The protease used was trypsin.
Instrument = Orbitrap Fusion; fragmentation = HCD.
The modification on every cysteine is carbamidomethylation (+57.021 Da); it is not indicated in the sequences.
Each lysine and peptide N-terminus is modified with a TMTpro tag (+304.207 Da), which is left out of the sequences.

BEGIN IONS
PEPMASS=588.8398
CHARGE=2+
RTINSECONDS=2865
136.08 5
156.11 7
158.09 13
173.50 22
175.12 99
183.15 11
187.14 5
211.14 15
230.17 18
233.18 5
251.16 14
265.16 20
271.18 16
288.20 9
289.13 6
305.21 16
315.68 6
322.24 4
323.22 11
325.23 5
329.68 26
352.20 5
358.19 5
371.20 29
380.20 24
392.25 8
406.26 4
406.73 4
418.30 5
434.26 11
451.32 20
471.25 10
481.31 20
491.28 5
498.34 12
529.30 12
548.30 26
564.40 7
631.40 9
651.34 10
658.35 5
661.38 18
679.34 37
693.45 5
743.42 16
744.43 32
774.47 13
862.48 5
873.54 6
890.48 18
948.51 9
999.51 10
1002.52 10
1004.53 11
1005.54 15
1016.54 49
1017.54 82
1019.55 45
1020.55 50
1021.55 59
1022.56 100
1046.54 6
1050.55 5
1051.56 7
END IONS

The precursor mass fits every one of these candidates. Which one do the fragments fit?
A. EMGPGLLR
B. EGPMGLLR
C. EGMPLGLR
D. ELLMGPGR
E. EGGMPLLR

The answer is E, EGGMPLLR.

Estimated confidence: high, 99%
Peak labels:
- 175.12: y1
- 679.34: b4
- 548.30: b3
- 481.31: y4-NH3
- 271.18: y2-NH3
- 743.42: y7
- 305.21: whole tag
- 158.09: y1-NH3
- 498.34: y4
- 434.26: b1
- 651.34: a4
- 288.20: y2
- 491.28: b2
- 406.26: a1